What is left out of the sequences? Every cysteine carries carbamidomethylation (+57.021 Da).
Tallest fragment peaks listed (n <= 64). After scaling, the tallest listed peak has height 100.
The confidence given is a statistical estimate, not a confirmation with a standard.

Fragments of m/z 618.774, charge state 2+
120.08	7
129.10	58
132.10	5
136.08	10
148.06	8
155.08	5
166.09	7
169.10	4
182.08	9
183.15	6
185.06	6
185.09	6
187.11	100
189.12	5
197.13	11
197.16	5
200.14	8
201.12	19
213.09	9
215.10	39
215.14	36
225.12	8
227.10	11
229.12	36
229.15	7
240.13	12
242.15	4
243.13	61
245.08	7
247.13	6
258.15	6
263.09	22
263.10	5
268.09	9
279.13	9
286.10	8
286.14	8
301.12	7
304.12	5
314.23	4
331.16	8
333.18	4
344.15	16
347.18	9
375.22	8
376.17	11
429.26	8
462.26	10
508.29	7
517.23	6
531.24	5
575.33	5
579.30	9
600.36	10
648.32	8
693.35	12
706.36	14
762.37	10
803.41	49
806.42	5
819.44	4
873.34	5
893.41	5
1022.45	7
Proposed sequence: DVEMNGESKDL
How sure: very strong
Molecular formula: C49H81N13O22S
Backbone bonds with an ion: 8 of 10
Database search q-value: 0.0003
Protein's organism: Caenorhabditis elegans
Residues the ladder does not order: D1-V2, G6-E7
What each peak is: y1 (132.10), a2 (187.11), b2 (215.10), y2-H2O (229.12), y2 (247.13), int(NGE) (301.12), int(SKD) (331.16), b3 (344.15), y3 (375.22), y4 (462.26), y6 (648.32), y7 (762.37), y8 (893.41), y9 (1022.45)

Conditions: Organism of origin: Caenorhabditis elegans. Conditions of this sample: strain: syp-4::ha(ie29); gfp::cosa-1(meIs8); genotype: HA-tagged SYP-4, GFP-tagged COSA-1; material: meiotic nuclei from germline; time: young adult (48 hours after L1); medium: peptone-enriched nematode growth medium with E. coli OP50; treatment: bait: anti-HA antibody (SYP-4::HA); extract: anti-HA immunoprecipitation, in-gel digestion. Digestion: chymotrypsin.